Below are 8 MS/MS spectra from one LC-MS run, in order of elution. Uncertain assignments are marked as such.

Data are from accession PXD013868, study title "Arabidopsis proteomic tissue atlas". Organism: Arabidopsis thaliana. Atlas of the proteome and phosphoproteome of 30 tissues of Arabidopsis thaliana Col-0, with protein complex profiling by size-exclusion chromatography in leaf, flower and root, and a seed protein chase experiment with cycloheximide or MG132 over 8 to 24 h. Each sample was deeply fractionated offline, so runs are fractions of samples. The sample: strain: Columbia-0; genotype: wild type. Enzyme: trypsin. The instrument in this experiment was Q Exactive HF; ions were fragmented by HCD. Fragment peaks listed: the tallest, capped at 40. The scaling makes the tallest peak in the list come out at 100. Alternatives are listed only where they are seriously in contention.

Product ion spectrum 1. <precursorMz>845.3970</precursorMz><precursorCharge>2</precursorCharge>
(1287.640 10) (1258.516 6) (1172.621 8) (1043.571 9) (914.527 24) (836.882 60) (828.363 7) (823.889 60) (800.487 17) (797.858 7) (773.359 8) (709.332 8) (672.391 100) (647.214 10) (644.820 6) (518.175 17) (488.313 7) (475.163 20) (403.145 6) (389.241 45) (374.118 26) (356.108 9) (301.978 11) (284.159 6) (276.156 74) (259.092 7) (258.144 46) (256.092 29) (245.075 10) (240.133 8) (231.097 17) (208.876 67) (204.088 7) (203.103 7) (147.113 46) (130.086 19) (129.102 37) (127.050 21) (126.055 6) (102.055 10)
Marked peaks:
102.055: imm E
129.102: y1-H2O
130.086: y1-NH3
147.113: y1
231.097: EE-CO internal
245.075: ED internal
256.092: b2-H2O
258.144: y2-H2O
259.092: EE internal
276.156: y2
284.159: PSV internal
356.108: EED-H2O internal
374.118: EED internal
389.241: y3
403.145: b3
488.313: y4
518.175: b4
647.214: b5
672.391: y6
773.359: y13 2+
800.487: y7
836.882: prec-NH3 2+
914.527: y8
1043.571: y9
1172.621: y10
1287.640: y11
Top candidate: [Carbamyl]-TEEDEENKPSVIEK
Chance of being right: 90%
Not ruled out: -

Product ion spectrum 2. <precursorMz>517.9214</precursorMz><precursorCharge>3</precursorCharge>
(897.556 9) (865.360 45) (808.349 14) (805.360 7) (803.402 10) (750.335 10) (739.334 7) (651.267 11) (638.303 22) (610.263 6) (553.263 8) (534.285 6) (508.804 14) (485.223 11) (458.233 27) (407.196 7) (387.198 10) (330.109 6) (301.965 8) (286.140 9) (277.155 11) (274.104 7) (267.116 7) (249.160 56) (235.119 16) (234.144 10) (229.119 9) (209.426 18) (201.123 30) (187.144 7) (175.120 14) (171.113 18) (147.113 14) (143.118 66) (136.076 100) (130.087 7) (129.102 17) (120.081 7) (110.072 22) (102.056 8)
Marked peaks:
102.056: imm E
110.072: imm H
129.102: y1-H2O
130.087: y1-NH3
136.076: imm Y
147.113: y1
234.144: y2
249.160: a2
274.104: SGE internal
277.155: b2
407.196: y3-NH3
553.263: y4
638.303: y11 2+
803.402: y6
Top candidate: YLSGEAQHIEW[Trp->Kynurenin]SK
Chance of being right: 40%
Not ruled out: -

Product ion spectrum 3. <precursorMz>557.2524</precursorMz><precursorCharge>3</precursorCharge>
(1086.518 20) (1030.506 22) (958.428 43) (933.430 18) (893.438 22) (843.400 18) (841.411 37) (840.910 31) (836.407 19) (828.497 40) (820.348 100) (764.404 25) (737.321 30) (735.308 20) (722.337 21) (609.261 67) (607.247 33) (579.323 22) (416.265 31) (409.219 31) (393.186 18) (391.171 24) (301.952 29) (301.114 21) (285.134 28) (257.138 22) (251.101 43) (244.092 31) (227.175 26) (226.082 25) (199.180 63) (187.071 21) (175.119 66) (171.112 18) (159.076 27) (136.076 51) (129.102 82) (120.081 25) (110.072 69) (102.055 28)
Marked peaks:
102.055: imm E
120.081: imm F
175.119: y1
301.114: ADN internal
393.186: y2
609.261: y4
737.321: y5
820.348: b7
933.430: b8
Top candidate: KFADNEDLQSEW[Dioxidation]R
Chance of being right: 40%
Not ruled out: -

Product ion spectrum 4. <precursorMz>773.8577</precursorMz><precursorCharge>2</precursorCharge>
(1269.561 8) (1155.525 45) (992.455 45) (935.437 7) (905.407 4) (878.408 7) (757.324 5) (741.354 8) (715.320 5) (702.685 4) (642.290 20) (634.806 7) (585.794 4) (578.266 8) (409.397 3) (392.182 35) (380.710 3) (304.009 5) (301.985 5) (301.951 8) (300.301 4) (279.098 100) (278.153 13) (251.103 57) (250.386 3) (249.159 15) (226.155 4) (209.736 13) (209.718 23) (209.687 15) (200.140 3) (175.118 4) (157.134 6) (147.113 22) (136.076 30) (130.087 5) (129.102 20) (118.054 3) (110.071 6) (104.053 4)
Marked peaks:
104.053: imm M
110.071: imm H
129.102: y1-H2O
130.087: y1-NH3
136.076: imm Y
147.113: y1
251.103: a2
278.153: y2
279.098: b2
392.182: b3
578.266: y10 2+
634.806: y11 2+
642.290: y5
741.354: y6
878.408: y7
905.407: b8
935.437: y8
992.455: b9
1155.525: y10
1269.561: b11
Top candidate: N[Deamidated]YIYGGHVSNYMK
Chance of being right: 98%
Not ruled out: -

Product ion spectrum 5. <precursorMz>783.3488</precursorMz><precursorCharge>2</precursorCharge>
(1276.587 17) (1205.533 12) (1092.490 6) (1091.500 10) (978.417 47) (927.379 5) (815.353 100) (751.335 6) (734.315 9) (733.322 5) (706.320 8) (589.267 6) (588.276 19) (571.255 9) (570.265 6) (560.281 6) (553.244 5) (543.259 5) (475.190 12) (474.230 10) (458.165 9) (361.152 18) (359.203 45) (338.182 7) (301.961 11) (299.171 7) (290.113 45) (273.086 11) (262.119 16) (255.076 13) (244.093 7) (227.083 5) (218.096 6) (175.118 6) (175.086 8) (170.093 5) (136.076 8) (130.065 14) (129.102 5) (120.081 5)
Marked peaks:
136.076: imm Y
175.118: y1
262.119: a2
290.113: b2
299.171: ANL internal
359.203: y3
361.152: b3
458.165: b4-NH3
474.230: y4
475.190: b4
560.281: a5
570.265: b5-H2O
571.255: b5-NH3
588.276: b5
589.267: y5
733.322: b6-H2O
734.315: b6-NH3
751.335: b6
815.353: y7
978.417: y8
1091.500: y9
1205.533: y10
1276.587: y11
Top candidate: SW[Oxidation]ANLYPEDDPSR
Chance of being right: 75%
Not ruled out: -

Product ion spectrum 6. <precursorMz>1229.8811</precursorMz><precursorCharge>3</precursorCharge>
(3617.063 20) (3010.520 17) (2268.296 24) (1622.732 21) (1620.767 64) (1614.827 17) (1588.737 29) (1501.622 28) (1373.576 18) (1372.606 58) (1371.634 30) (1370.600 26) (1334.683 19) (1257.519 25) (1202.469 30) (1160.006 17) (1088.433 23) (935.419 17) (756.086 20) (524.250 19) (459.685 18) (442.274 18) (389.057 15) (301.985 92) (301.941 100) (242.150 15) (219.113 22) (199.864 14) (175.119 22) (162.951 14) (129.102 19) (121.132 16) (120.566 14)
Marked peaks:
175.119: y1
219.113: y3 2+
524.250: y4
1088.433: y9
1202.469: y10
1257.519: b13
1370.600: b14
1372.606: y12
1501.622: y13
1588.737: b16
Top candidate: SNKPDGGDSGDQVIFAGPETNVEGLNSESNM[Oxidation]SFDR via the M+1 peak
Chance of being right: 85%
Not ruled out: -

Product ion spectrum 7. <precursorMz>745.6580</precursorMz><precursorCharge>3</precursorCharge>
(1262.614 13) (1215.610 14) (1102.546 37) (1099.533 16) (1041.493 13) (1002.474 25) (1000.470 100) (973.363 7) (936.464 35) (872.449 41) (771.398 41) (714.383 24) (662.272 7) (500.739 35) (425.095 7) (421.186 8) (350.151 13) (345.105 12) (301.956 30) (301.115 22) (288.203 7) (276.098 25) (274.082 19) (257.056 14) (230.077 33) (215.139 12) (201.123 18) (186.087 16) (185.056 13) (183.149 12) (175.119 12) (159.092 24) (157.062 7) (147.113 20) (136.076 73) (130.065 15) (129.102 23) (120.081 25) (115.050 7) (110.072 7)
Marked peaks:
110.072: imm H
129.102: y1-H2O
136.076: imm Y
147.113: y1
159.092: imm W
230.077: b2
301.115: DAN internal
345.105: b3
421.186: AWY internal
500.739: y8 2+
662.272: y5
973.363: b9
1000.470: y8
1099.533: y9
Top candidate: NN[Deamidated]DDANAAWYVPLQAC[Carbamidomethyl]M[Oxidation]HK
Chance of being right: 60%
Not ruled out: N[Deamidated]NDDANAAWYVPLQAC[Carbamidomethyl]M[Oxidation]HK, probability 30%

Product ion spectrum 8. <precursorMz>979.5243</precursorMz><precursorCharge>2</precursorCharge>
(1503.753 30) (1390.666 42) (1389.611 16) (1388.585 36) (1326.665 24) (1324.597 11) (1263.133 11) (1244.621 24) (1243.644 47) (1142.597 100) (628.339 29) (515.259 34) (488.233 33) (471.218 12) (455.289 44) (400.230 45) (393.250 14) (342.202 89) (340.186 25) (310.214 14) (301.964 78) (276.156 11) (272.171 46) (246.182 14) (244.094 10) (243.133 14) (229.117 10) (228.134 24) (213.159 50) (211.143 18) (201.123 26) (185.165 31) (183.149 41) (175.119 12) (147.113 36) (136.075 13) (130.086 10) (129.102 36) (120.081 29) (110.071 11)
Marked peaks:
175.119: y1
185.165: a2
201.123: ID-CO internal
213.159: b2
228.134: NI internal
229.117: ID internal
243.133: IE internal
244.094: DQ internal
272.171: y2
342.202: b3
400.230: y3
455.289: b4
515.259: y4
628.339: y5
1142.597: y9
1243.644: y10
1390.666: y11
1503.753: y12
Top candidate: VIEILM[Oxidation]TPW[Trp->Kynurenin]NIIDQPR
Chance of being right: 85%
Not ruled out: -